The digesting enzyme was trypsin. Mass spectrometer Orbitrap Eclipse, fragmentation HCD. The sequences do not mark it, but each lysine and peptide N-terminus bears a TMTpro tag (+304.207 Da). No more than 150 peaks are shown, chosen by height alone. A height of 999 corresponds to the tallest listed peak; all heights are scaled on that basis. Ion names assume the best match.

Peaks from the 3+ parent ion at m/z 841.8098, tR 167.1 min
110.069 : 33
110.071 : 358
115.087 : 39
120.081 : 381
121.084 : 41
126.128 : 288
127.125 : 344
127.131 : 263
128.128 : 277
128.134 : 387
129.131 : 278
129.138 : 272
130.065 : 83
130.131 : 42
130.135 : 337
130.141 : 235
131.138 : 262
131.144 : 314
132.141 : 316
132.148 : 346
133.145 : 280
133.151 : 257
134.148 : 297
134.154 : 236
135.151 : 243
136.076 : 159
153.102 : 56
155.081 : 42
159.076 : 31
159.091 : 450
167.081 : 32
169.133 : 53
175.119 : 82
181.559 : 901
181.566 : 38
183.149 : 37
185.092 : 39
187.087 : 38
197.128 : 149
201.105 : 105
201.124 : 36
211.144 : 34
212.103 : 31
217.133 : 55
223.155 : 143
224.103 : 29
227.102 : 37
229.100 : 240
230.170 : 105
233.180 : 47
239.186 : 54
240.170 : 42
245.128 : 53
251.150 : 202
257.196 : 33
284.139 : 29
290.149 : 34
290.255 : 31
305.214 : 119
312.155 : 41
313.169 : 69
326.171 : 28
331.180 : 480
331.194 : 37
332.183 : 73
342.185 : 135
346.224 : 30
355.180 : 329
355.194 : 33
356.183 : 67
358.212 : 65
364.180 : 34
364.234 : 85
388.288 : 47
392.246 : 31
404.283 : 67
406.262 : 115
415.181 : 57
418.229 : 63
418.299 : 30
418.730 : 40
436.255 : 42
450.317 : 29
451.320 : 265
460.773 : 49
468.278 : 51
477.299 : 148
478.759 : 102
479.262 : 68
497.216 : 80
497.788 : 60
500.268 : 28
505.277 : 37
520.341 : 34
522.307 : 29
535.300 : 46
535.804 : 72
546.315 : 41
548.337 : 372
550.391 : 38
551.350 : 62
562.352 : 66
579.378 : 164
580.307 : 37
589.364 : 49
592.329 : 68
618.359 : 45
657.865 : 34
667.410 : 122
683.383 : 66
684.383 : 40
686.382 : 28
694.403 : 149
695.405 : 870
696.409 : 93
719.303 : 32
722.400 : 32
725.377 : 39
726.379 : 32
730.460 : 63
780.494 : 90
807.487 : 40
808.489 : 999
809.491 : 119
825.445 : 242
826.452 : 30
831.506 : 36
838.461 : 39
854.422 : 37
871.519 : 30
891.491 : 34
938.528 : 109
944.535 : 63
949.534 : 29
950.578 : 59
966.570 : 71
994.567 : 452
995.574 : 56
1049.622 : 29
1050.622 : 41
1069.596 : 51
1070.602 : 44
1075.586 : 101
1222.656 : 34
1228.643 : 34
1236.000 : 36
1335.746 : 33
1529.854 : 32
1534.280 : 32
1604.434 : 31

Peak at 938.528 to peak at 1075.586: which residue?
gap=137.058; residue=histidine (H); residue mass=137.059

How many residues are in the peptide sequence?
Residue count: 16.

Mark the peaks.
451.320 [y1+ +K]; 579.378 [y2+ +Q]; 694.403 [y3+ +D]; 825.445 [y4+ +M]; 938.528 [y5+ +I]; 1075.586 [y6+ +H]; 1529.854 [y10+]; 406.262 [b1+ +T]; 477.299 [b2+ +A]; 548.337 [b3+ +A]; 695.405 [b4+ +F]; 808.489 [b5+ +I]; 994.567 [b6+ +W]; 1222.656 [b8+ +PM]; 1335.746 [b9+ +L]; 562.352 [y2-NH3+]; 520.341 [a3+]; 667.410 [a4+]; 780.494 [a5+]; 966.570 [a6+]; 201.105 [PM-CO internal]; 223.155 [IH-CO internal]; 229.100 [PM internal]; 251.150 [IH internal]; 284.139 [WP internal]; 290.149 [AAF internal]; 342.185 [PML internal]; 358.212 [MLI internal]; 364.234 [LIH internal]; 415.181 [WPM internal]; 497.216 [HIMD internal]; 592.329 [PMLIH internal]; 110.071 [Imm-H]; 120.081 [Imm-F]; 159.091 [Imm-W]; 305.214 [whole tag]; 126.128 [tag reporter]; 127.125 [tag reporter]; 127.131 [tag reporter]; 128.128 [tag reporter]; 128.134 [tag reporter]; 129.131 [tag reporter]; 129.138 [tag reporter]; 130.131 [tag reporter]; 130.135 [tag reporter]; 130.141 [tag reporter]; 131.138 [tag reporter]; 131.144 [tag reporter]; 132.141 [tag reporter]; 132.148 [tag reporter]; 133.145 [tag reporter]; 133.151 [tag reporter]; 134.148 [tag reporter]; 134.154 [tag reporter]; 135.151 [tag reporter]; 121.084 [Imm-F isotope]; 696.409 [b4+ isotope]; 809.491 [b5+ isotope]; 826.452 [y4+ isotope]; 995.574 [b6+ isotope]

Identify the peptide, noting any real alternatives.
TAAFIWPMLIHIMDQK, 99%

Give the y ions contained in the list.
y1, y2, y3, y4, y5, y6 and y10.

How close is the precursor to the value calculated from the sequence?
The error is +1.5 ppm, given a calculated m/z of 841.8086.

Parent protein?
ATP-dependent RNA helicase DDX42 (DDX42, Q86XP3), residues 304 to 319.

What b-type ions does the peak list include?
b1, b2, b3, b4, b5, b6, b8 and b9.